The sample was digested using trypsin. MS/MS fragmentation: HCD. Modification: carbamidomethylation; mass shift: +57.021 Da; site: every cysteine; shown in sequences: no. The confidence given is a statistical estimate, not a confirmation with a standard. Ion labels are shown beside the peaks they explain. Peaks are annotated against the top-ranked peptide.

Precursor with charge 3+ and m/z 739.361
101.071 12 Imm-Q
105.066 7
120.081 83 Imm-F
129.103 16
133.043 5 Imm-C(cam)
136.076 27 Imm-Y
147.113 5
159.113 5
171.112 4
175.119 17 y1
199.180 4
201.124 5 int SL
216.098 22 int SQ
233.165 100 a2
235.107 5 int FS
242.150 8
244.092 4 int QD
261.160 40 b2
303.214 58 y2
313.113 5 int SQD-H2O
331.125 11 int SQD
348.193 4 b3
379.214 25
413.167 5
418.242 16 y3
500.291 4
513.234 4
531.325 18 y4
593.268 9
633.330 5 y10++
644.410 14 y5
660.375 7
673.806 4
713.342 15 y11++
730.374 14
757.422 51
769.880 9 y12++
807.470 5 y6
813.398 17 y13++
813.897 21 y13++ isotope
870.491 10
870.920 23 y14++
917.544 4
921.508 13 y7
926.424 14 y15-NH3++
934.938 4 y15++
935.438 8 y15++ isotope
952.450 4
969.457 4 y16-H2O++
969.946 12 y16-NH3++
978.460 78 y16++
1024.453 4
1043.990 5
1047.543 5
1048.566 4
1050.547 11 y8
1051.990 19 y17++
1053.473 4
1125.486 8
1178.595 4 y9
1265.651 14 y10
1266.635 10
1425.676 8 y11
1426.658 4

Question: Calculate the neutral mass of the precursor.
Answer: 2215.061 Da = 3 × (m/z − 1.00728).

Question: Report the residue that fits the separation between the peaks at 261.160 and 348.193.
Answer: Subtraction gives 87.033, which matches the residue mass of serine (S) (87.032).

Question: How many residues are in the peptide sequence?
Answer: Residue count: 18.

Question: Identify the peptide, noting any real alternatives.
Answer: IFSQDSLCSQENYIIDKR (0.99)

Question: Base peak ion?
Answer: It is a2 at m/z 233.165: the first 2 residues (IF), charge 1+, minus CO.